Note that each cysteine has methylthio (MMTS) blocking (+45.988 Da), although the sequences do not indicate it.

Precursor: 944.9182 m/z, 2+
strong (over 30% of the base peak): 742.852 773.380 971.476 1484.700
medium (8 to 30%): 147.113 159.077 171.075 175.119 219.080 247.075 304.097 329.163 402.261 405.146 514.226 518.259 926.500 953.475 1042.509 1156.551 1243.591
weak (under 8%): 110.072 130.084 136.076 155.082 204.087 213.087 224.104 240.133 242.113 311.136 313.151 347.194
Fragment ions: 147.113 y1 +K, 347.194 y3 +AE, 518.259 y5 +GN, 773.380 y8 +PSA, 971.476 y10 +PT, 1042.509 y11 +A, 1156.551 y12 +N, 1243.591 y13 +S, 1484.700 y16 +PGS, 742.852 y16²⁺, 247.075 b2 +DM, 304.097 b3 +G, 405.146 b4 +T, 953.475 y10-H2O, 219.080 a2, 155.082 int(PG), 159.077 int(GT), 224.104 int(PGS-H2O), 242.113 int(PGS), 313.151 int(GTPG), 514.226 int(PGSSNA)
Best hit: DMGTPGSSNAPTPSAGNAEK, 0.99
Modifications: none
Theoretical neutral mass: 1887.8269 Da
Precursor error: -2.7 ppm
Cleavages seen: 11 of 19
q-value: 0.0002
Source protein: Probable ATP-dependent RNA helicase DDX46 (DDX46, E1BSC0)
Location: 833-852
Protein's organism: Gallus gallus
Observed mass: 1887.822 Da

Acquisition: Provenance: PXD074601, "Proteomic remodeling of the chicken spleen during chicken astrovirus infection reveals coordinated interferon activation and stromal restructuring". Source species: Gallus gallus. Sample details: strain: specific-pathogen-free White Leghorn; material: spleen; time: 4 days post-infection. Proteins were digested with trypsin. Instrument of acquisition: Q Exactive.